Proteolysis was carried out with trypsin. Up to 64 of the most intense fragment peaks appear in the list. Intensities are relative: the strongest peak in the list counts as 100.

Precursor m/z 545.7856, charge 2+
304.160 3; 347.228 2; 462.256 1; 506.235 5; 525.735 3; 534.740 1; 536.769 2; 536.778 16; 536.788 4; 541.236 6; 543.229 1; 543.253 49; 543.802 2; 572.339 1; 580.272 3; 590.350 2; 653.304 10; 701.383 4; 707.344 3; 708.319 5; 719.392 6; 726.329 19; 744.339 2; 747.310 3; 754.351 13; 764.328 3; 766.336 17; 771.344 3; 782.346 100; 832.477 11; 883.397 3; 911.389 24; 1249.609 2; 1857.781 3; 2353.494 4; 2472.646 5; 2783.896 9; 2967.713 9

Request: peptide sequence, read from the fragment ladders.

The precursor ion at m/z 545.7856 carries charge 2+, so its neutral mass is 1089.557 Da.

Beginning at water plus a proton (19.018), read the y ions from the C-terminus:
y(n) 347.228: +328.210 = an unassigned stretch
y(n) 462.256: +115.028 = D
y(n) 590.350: +128.094 = K
y(n) 719.392: +129.042 = E
y(n) 832.477: +113.085 = L/I
Last y -> MH+ (whole peptide): 258.09 = maybe E + E

The steps fix {258.09}LEKD{328.210}, where a mass stands for residues that they leave open. Read L as L or I.

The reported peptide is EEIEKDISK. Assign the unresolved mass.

258.09 = EE (calculated 258.085)
328.210 = ISK (calculated 328.211)
Calculated mass 1089.555 Da; observed 1089.557 Da.

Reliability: confident, 99%
Peak labels: 347.228 is y3; 462.256 is y4; 536.778 is precursor-H2O^2+; 572.339 is y5-H2O; 590.350 is y5; 701.383 is y6-H2O; 719.392 is y6; 726.329 is b6-H2O; 744.339 is b6; 832.477 is y7